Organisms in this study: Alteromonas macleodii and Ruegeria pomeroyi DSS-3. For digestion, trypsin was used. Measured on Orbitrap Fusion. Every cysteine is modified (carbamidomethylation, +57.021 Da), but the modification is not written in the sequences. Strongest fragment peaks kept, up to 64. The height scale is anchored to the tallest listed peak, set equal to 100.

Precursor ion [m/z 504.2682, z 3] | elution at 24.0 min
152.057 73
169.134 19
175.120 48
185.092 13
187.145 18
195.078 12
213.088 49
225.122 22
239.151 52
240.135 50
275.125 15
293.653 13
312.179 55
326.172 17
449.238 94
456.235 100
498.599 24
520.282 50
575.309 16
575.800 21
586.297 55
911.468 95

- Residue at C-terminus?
  R = arginine.

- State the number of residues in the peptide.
  Residues: 12.

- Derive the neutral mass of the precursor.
  The calculation (m/z − 1.00728) × 3 returns 1509.783 Da.

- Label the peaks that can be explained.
  y1 175.120, b2-18 213.088, y3(2+) 225.122, int HH 275.125, y4(2+) 293.653, y2 312.179, b3-18 326.172, y3 449.238, y7(2+) 456.235, y8(2+) 520.282, y9-18(2+) 575.309, y9-17(2+) 575.800, y4 586.297, y7 911.468

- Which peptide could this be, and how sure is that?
  ETIQKPVEHHHR, secure

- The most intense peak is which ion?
  The annotation at m/z 456.235 is y7(2+), which stands for the last 7 residues (PVEHHHR), charge 2+.

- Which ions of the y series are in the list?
  y1, y2, y3, y4, y7 and y8.